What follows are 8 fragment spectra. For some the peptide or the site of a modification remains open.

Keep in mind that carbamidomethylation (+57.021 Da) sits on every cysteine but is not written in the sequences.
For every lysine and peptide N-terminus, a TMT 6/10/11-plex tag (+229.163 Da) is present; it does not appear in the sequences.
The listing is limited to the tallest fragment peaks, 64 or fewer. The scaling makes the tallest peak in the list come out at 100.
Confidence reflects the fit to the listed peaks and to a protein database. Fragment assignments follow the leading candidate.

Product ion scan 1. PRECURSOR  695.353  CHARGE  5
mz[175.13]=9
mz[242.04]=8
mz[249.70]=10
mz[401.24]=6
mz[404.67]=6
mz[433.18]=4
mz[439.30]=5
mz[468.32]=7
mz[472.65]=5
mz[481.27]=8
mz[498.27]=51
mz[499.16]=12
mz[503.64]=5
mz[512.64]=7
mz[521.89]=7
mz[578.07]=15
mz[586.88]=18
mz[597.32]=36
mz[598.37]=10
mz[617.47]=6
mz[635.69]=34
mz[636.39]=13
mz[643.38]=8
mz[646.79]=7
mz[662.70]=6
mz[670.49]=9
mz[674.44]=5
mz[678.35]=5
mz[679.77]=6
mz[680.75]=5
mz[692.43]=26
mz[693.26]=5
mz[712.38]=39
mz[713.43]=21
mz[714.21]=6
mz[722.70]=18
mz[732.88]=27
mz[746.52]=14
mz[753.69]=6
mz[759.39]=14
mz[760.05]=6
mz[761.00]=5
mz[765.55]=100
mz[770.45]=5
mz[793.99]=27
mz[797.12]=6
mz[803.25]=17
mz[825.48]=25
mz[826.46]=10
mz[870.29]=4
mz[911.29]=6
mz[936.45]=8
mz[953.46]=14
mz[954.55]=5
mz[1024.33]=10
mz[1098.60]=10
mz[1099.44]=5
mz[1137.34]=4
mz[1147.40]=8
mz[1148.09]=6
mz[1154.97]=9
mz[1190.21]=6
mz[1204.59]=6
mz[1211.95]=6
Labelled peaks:
* 175.13 = y1 +R
* 401.24 = y3 +LL
* 498.27 = y4 +P
* 249.70 = y4++
* 597.32 = y5 +V
* 712.38 = y6 +D
* 825.48 = y7 +L
* 521.89 = b7++
* 635.69 = b9++ +LD
* 870.29 = b14++
* 722.70 = b17+++ +HCE
* 1147.40 = b19++ +AG
* 765.55 = b19+++
* 803.25 = b20+++ +L
* 481.27 = y4-NH3
* 936.45 = y8-NH3
* 472.65 = b7-H3PO4++
* 586.88 = b9-H3PO4++
* 643.38 = b10-H3PO4++
* 1098.60 = b19-H3PO4++
* 732.88 = b19-H3PO4+++
* 1154.97 = b20-H3PO4++
* 746.52 = b5 or b18+++
* 953.46 = y8 or y17++
* 499.16 = y4 13C
* 598.37 = y5 13C
* 713.43 = y6 13C
* 826.46 = y7 13C
Assignment: RVSSSS(ph)ELDLPSGDHCEAGLLQLDVPLLR
Est. probability: 0.35
Alternative assignments: RVSSS(ph)SELDLPSGDHCEAGLLQLDVPLLR (confidence 0.20); RVSS(ph)SSELDLPSGDHCEAGLLQLDVPLLR (confidence 0.20); RVS(ph)SSSELDLPSGDHCEAGLLQLDVPLLR (confidence 0.20)
The site of the modification is ambiguous.

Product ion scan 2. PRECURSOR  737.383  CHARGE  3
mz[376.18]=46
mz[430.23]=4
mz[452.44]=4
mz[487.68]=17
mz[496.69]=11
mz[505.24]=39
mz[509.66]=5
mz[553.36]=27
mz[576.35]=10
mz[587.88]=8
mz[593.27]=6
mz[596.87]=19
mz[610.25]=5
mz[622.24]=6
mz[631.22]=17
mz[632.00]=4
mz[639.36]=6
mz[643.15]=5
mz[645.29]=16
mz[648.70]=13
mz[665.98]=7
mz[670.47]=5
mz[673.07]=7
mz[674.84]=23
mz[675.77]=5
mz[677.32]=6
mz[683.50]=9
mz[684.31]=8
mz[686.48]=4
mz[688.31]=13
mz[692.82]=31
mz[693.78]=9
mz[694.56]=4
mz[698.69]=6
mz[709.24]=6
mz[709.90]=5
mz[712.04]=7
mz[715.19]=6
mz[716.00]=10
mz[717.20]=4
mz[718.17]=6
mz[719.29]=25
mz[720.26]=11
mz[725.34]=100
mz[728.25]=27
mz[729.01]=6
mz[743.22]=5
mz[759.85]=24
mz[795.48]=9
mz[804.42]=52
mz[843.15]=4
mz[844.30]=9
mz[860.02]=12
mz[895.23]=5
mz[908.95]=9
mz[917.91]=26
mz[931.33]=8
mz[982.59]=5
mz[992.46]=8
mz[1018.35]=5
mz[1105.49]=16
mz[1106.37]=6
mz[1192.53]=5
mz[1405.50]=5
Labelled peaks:
* 376.18 = y1 +K
* 505.24 = y2 +E
* 576.35 = y3 +A
* 743.22 = y4 +S(ph)
* 844.30 = y5 +T
* 931.33 = y6 +S
* 1018.35 = y7 +S
* 509.66 = y7++
* 430.23 = b2 +TV
* 593.27 = b3 +Y
* 992.46 = b7
* 496.69 = b7++
* 1192.53 = b9 +LS
* 596.87 = b9++
* 917.91 = b15++
* 688.31 = b4-H2O
* 587.88 = b9-H2O++
* 631.22 = b10-H2O++
* 674.84 = b11-H2O++
* 804.42 = b14-H3PO4++
* 908.95 = b15-H2O++
* 553.36 = y8++ or b8++
* 645.29 = y4-H3PO4 or y10++
* 725.34 = b12-H2O++ or y4-H2O
* 1105.49 = y8 or b8
Assignment: TVYLQSALSSSTS(ph)AEK
Est. probability: 0.65
Alternative assignments: TVYLQSALSSS(ph)TSAEK (confidence 0.15); TVYLQSALSSST(ph)SAEK (confidence 0.10); TVYLQSALSS(ph)STSAEK (confidence 0.05)
The site of the modification is ambiguous.

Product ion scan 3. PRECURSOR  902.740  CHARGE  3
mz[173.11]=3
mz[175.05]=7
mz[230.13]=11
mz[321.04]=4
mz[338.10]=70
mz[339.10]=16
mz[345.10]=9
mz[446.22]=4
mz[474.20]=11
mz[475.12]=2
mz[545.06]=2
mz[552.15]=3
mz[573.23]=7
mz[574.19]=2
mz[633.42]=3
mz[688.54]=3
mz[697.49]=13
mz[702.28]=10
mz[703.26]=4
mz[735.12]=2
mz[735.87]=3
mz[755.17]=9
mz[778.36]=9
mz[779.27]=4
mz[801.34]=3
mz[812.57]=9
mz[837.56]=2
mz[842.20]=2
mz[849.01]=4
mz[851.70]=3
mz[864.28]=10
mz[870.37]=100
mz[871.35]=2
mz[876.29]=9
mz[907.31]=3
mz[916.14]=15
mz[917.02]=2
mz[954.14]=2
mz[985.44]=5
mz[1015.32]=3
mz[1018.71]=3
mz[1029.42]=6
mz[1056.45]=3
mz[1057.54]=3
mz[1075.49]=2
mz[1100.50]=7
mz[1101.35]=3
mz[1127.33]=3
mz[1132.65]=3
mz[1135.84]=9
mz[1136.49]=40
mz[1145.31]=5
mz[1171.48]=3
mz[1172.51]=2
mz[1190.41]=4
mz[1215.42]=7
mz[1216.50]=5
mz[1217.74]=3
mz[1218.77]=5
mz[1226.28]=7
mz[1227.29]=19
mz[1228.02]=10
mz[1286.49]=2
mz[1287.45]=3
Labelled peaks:
* 175.05 = y1 +R
* 338.10 = y2 +Y
* 552.15 = y4 +VD
* 778.36 = y6 +PE
* 907.31 = y7 +E
* 697.49 = y9++ +EK
* 755.17 = y10++ +D
* 812.57 = y11++ +D
* 345.10 = b1 +D
* 474.20 = b2 +E
* 573.23 = b3 +V
* 702.28 = b4 +E
* 801.34 = b5 +V
* 1132.65 = y17-H3PO4++
* 985.44 = b7-H3PO4
* 1100.50 = b8-H3PO4
* 1215.42 = b9-H3PO4
* 916.14 = b12-H3PO4++
* 1029.42 = b14-H3PO4++
* 1136.49 = b16-H3PO4++
* 446.22 = a2
* 475.12 = b2 13C
* 574.19 = b3 13C
* 703.26 = b4 13C
* 779.27 = y6 13C
* 1101.35 = b8-H3PO4 13C
* 1216.50 = b9-H3PO4 13C
Assignment: DEVEVS(ph)DDDEKEPEVDYR
Est. probability: 0.99

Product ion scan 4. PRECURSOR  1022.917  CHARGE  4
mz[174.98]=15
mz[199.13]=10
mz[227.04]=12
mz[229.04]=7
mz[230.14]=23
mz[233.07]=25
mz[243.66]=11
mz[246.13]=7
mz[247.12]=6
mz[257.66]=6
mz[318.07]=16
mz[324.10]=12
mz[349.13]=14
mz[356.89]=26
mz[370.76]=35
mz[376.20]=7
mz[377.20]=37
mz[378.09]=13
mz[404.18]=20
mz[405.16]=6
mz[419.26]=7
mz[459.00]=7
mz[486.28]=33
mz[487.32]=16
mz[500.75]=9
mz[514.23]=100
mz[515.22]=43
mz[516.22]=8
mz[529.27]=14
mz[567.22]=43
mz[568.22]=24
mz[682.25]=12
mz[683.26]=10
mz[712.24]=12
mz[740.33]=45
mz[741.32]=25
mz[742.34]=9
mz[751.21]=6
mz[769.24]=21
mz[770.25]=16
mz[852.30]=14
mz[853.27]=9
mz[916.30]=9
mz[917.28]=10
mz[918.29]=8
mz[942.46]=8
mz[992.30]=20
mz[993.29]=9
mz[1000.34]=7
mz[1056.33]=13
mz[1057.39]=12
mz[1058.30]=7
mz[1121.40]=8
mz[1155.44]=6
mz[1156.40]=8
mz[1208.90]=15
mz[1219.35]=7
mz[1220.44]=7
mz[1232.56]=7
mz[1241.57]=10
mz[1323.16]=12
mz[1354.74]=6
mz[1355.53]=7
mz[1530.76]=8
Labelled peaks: no assignments
Assignment: unassigned

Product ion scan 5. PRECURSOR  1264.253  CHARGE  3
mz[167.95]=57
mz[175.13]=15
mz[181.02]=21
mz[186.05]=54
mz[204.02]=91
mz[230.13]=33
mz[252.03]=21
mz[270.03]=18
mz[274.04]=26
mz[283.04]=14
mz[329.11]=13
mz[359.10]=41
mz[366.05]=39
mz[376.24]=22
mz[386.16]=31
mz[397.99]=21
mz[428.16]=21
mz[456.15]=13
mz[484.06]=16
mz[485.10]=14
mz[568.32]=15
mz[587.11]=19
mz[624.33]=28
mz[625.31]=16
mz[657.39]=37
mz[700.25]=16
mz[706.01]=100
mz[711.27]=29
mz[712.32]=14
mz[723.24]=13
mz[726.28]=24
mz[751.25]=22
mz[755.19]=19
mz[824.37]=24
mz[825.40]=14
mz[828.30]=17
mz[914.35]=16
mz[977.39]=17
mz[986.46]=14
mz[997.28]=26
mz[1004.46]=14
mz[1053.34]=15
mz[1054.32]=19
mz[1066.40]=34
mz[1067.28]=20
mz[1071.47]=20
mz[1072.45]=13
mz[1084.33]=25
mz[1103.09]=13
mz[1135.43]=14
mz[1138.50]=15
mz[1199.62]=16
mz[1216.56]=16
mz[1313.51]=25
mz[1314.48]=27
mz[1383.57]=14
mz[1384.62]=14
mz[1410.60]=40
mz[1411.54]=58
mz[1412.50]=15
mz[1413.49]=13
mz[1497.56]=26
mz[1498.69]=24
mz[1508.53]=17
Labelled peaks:
* 175.13 = y1 +R
* 359.10 = y3 +PS
* 1314.48 = y12
* 1411.54 = y13 +P
* 1508.53 = y14 +P
* 1103.09 = y21++
* 484.06 = b2 +SS(ph)
* 751.25 = b5 +PGL
* 914.35 = b6 +Y
* 1199.62 = b9 +TSP
* 428.16 = y4-H3PO4
* 624.33 = y6-H3PO4
* 711.27 = y7-H3PO4
* 824.37 = y8-H3PO4
* 1053.34 = y11-H3PO4
* 1216.56 = y12-H3PO4
* 1313.51 = y13-H3PO4
* 657.39 = y13-H3PO4++
* 1410.60 = y14-H3PO4
* 1497.56 = y15-H3PO4
* 386.16 = b2-H3PO4
* 1084.33 = b8-H2O
* 456.15 = a2
* 723.24 = a5
* 706.01 = y14-H3PO4++ or y13++
* 997.28 = b7-H2O or y20-H3PO4++
* 1004.46 = b8-H3PO4 or b17-H2O++
* 712.32 = y7-H3PO4 13C
* 825.40 = y8-H3PO4 13C
* 1412.50 = y13 13C
* 1498.69 = y15-H3PO4 13C
Assignment: SS(ph)PGLYTSPGQDSLQPTAVSPPYGGDISPVS(ph)PSR
Est. probability: 0.70
Alternative assignments: S(ph)SPGLYTSPGQDSLQPTAVSPPYGGDISPVS(ph)PSR (confidence 0.25)
The site of the modification is ambiguous.

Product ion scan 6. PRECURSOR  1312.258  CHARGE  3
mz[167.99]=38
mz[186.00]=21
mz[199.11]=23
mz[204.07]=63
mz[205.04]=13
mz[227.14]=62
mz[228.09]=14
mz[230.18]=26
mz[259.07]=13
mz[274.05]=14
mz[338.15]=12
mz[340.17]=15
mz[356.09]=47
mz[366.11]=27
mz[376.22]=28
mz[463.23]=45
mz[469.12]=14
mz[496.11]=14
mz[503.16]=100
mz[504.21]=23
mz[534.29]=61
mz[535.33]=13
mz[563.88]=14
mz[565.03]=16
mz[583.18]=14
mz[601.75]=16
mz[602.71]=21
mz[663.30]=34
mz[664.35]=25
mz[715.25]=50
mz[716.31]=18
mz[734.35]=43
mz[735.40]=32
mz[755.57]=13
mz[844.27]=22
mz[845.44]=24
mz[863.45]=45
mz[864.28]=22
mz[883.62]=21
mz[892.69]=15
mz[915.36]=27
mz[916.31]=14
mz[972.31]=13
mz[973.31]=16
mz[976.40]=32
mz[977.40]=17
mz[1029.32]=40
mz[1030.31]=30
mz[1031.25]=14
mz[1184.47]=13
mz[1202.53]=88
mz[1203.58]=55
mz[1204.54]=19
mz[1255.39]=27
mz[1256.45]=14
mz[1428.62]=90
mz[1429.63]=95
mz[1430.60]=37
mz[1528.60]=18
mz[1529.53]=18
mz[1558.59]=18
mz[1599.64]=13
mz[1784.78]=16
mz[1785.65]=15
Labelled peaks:
* 376.22 = y1 +K
* 463.23 = y2 +S
* 534.29 = y3 +A
* 663.30 = y4 +E
* 734.35 = y5 +A
* 863.45 = y6 +E
* 976.40 = y7 +L
* 1202.53 = y9 +PE
* 601.75 = y9++
* 1428.62 = y11 +PE
* 503.16 = b3 +ASD
* 715.25 = b5 +PD
* 844.27 = b6 +E
* 915.36 = b7 +A
* 972.31 = b8 +G
* 1029.32 = b9 +G
* 563.88 = b10++ +P
* 1255.39 = b11 +E
* 1528.60 = b14 +GSE
* 1599.64 = b15 +A
* 845.44 = y6-H2O
* 1184.47 = y9-H2O
* 504.21 = b3 13C
* 535.33 = y3 13C
* 864.28 = y6 13C
* 916.31 = b7 13C
* 977.40 = y7 13C
* 1030.31 = b9 13C
* 1203.58 = y9 13C
* 1256.45 = b11 13C
* 1429.63 = y11 13C
* 1529.53 = b14 13C
Assignment: ASDPDEAGGPEGSEAVQSGT(ph)PEEPEPELEAEASK
Est. probability: 0.55
Alternative assignments: ASDPDEAGGPEGSEAVQS(ph)GTPEEPEPELEAEASK (confidence 0.35)
The site of the modification is ambiguous.

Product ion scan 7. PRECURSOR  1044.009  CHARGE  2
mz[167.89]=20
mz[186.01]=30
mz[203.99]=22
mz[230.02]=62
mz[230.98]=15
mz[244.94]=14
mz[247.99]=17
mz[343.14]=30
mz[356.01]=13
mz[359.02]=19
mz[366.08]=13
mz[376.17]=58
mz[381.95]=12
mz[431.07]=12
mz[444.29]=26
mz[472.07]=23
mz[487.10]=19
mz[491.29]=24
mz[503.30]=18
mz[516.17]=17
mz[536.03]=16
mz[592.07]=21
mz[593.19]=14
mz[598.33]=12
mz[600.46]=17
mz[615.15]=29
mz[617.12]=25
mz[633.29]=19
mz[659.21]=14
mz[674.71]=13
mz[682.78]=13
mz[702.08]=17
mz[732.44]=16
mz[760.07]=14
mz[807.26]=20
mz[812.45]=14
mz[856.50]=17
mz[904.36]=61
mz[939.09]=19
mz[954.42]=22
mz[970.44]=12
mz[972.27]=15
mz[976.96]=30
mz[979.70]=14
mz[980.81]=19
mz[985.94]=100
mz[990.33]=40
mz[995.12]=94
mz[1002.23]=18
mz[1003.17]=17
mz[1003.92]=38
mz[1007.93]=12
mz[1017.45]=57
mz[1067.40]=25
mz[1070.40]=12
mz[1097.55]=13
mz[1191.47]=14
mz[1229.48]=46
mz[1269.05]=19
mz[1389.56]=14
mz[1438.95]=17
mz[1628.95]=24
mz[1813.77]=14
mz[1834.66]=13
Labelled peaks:
* 376.17 = y1 +K
* 491.29 = y2 +D
* 592.07 = y3 +T
* 807.26 = y5 +SQ
* 904.36 = y6 +P
* 1017.45 = y7 +L
* 1229.48 = y9 +PD
* 615.15 = y9++
* 1389.56 = y10 +C
* 343.14 = b1 +L
* 444.29 = b2 +T
* 1070.40 = b7
* 972.27 = b7-H3PO4
* 995.12 = precursor-H3PO4++
Assignment: LTS(ph)SCPDLPSQTDK
Est. probability: 0.50
Alternative assignments: LTSS(ph)CPDLPSQTDK (confidence 0.50)
The site of the modification is ambiguous.

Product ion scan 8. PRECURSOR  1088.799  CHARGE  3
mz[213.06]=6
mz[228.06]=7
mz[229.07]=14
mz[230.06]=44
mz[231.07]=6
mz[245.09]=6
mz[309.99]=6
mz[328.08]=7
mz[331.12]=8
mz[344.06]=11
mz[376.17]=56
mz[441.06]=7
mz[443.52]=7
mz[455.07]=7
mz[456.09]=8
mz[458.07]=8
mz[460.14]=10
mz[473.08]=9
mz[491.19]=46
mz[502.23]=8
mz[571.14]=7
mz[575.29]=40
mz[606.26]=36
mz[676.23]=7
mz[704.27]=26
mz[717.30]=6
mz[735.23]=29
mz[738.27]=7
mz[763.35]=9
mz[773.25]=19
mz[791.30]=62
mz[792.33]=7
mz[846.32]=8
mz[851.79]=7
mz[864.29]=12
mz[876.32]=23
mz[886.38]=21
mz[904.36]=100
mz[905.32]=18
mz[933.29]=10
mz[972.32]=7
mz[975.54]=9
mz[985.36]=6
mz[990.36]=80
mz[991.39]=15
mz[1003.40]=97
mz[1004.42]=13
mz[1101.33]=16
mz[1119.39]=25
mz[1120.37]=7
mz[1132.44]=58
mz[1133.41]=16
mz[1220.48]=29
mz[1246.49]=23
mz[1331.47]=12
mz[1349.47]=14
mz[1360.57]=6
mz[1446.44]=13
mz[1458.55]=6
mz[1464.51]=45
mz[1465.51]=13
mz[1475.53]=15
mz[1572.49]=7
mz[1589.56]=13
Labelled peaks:
* 376.17 = y1 +K
* 491.19 = y2 +D
* 606.26 = y3 +D
* 735.23 = y4 +E
* 864.29 = y5 +E
* 331.12 = b1 +T
* 460.14 = b2 +E
* 575.29 = b3 +D
* 704.27 = b4 +E
* 791.30 = b5 +S
* 904.36 = b6 +L
* 1003.40 = b7 +V
* 502.23 = b7++
* 1132.44 = b8 +E
* 1246.49 = b9 +N
* 1360.57 = b10 +N
* 1475.53 = b11 +D
* 738.27 = b11++
* 1589.56 = b12 +N
* 851.79 = b13++ +I
* 717.30 = y4-H2O
* 933.29 = y6-H3PO4
* 990.36 = y7-H3PO4
* 1119.39 = y8-H3PO4
* 1220.48 = y9-H3PO4
* 1349.47 = y10-H3PO4
* 1464.51 = y11-H3PO4
* 773.25 = b5-H2O
* 985.36 = b7-H2O
* 1572.49 = b12-NH3
* 676.23 = a4
* 763.35 = a5
* 876.32 = a6
* 846.32 = y5-H2O or y13-H3PO4++
* 886.38 = b6-H2O or y13-H2O++
* 792.33 = b5 13C
* 905.32 = b6 13C
* 991.39 = y7-H3PO4 13C
* 1004.42 = b7 13C
* 1120.37 = y8-H3PO4 13C
* 1133.41 = b8 13C
* 1465.51 = y11-H3PO4 13C
Assignment: TEDESLVENNDNIDETEGS(ph)EEDDK
Est. probability: 0.98

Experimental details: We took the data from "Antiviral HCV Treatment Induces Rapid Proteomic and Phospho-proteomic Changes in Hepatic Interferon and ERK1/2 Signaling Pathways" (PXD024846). organism=Homo sapiens. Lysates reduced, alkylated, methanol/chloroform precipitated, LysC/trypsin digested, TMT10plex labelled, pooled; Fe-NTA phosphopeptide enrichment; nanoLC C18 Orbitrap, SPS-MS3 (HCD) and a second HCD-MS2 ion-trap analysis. Spectra were acquired on Orbitrap Fusion. Low-resolution MS/MS; allow 0.5 m/z on fragment masses.